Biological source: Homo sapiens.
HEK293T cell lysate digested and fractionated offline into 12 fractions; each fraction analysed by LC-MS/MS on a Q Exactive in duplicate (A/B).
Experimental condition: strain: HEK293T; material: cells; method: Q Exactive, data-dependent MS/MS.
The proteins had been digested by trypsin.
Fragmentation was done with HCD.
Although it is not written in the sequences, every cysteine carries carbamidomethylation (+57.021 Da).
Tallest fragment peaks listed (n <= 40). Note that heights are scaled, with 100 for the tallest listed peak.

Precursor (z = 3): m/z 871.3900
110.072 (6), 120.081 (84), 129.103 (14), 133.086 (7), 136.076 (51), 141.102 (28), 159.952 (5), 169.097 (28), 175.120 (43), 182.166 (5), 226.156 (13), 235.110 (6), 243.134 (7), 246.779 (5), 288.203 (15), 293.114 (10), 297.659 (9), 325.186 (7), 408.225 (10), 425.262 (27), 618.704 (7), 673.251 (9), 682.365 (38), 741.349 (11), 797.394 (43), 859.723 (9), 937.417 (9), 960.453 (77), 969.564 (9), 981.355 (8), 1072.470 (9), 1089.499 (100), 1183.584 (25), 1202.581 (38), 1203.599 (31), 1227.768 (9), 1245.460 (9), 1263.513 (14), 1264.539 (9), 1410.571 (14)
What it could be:
#1 APKEEADYEDDFLEYDQEHIR, 99%
Precursor error: +5.0 ppm | Bonds covered: 11 of 20 | Protein match: Endoribonuclease Dicer (DICER1, Q9UPY3) | Protein positions: 1431-1451 | Species: Homo sapiens | Observed mass: 2611.148 Da
Ion assignments:
ion	m/z
y8	1089.499
Imm-F	120.081
y7	960.453
Imm-Y	136.076
y6	797.394
y1	175.120
y5	682.365
y9	1202.581
a2	141.102
b2	169.097
y3	425.262
y2	288.203
b11	1263.513
b12	1410.571
int PK	226.156
b7	741.349
int YE	293.114
b4-H2O	408.225
y8-NH3	1072.470
int LE	243.134
Imm-H	110.072